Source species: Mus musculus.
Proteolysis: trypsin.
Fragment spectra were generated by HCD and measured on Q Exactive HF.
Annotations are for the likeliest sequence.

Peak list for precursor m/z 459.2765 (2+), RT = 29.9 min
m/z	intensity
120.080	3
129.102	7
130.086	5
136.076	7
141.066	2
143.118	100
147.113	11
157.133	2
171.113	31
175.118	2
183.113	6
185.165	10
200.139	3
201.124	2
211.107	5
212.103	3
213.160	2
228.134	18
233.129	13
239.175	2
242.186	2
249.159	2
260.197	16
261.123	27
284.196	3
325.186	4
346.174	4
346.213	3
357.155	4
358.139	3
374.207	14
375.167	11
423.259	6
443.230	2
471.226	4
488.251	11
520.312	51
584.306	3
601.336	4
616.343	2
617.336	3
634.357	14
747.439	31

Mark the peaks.
147.113 y1 +K; 260.197 y2 +I; 423.259 y3 +Y; 520.312 y4 +P; 634.357 y5 +N; 747.439 y6 +L; 171.113 b2 +AV; 284.196 b3 +L; 129.102 y1-H2O; 130.086 y1-NH3; 242.186 y2-H2O; 143.118 a2; 185.165 internal VL-CO; 200.139 internal LN-CO; 212.103 internal NP; 213.160 internal VL; 228.134 internal LN; 233.129 internal PY-CO; 261.123 internal PY; 325.186 internal LNP; 374.207 internal PYI; 375.167 internal NPY; 488.251 internal LNPY; 136.076 immonium Y

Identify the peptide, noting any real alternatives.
{"AVLNPYIK": "99%"}

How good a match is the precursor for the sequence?
From the calculated m/z, 459.2764, an error of +0.3 ppm follows.

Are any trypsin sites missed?
There are none.

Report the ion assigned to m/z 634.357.
mz=634.357; ion=y5; description=the last 5 residues (NPYIK), charge 1+